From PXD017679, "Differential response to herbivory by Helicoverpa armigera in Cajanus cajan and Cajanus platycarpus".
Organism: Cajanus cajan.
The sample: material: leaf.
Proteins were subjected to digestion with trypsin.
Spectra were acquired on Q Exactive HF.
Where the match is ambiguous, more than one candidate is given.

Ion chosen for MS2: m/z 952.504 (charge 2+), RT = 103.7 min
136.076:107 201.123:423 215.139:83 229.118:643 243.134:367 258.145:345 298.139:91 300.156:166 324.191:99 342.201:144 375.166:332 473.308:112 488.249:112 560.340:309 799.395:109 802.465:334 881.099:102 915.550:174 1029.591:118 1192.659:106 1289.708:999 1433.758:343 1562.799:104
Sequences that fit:
- EVLEGSPYNLLESVVQK (99%)
PTMs: none; Monoisotopic mass: 1902.9939 Da; Cleavages seen: 10 of 16; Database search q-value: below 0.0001; Protein: 7,8-dihydroneopterin aldolase (KK1_003223, A0A151SQF5); Residues: 70-86; Species: Cajanus cajan; Measured neutral mass: 1902.993 Da
Ion assignments:
- 473.308: y4
- 560.340: y5
- 802.465: y7
- 915.550: y8
- 1029.591: y9
- 1192.659: y10
- 1289.708: y11
- 1433.758: y13
- 1562.799: y14
- 229.118: b2
- 342.201: b3
- 258.145: y2-NH3
- 324.191: b3-H2O
- 201.123: a2
- 215.139: int. LE-CO
- 243.134: int. LE
- 300.156: int. LEG
- 375.166: int. PYN
- 488.249: int. PYNL
- 136.076: Imm-Y